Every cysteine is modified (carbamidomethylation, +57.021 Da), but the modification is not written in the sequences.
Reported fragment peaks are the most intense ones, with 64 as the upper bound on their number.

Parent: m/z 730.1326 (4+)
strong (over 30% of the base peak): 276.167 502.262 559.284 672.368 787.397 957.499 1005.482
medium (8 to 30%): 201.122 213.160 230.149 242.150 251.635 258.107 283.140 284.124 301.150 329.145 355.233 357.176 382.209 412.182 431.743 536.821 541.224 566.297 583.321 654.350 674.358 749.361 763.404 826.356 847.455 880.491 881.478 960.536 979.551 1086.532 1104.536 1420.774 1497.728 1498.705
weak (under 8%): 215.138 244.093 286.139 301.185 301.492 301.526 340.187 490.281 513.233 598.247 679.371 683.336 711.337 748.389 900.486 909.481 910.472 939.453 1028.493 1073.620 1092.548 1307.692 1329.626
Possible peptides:
1. TKAPANPTVVAADAIPADQEGLDIGPETR | 99%
Mods: none
Molecular formula: C125H205N35O45
Calculated monoisotopic mass: 2916.4829 Da
Precursor mass error: +6.3 ppm
Bond coverage: 16 of 28
Ions assigned:
559.284: y_5
672.368: y_6
787.397: y_7
276.167: y_2
502.262: y_4
957.499: y_9
284.124: internal PAD
242.150: internal VAA
749.361: y_14 2+
258.107: internal QE
1497.728: y_14
880.491: b_9
654.350: b_14 2+
412.182: internal PADQ
541.224: internal PADQE
1420.774: b_15
283.140: internal PAN
583.321: b_6
382.209: b_8-H2O 2+
431.743: b_9-H2O 2+
1086.532: y_10
329.145: internal AADA
201.122: internal TV
979.551: b_10
230.149: b_2
566.297: b_6-NH3
251.635: y_4 2+
763.404: b_8-H2O
357.176: internal VAAD
598.247: internal PADQEG
1329.626: y_12
1307.692: b_14
490.281: b_10 2+
900.486: y_8
244.093: internal DQ
286.139: internal GLD
301.185: b_3

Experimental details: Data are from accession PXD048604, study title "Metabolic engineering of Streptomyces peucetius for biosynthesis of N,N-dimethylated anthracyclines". Derived from Streptomyces peucetius subsp. caesius. Proteins were cut into peptides with trypsin. Instrument: Q Exactive HF; fragmentation: HCD.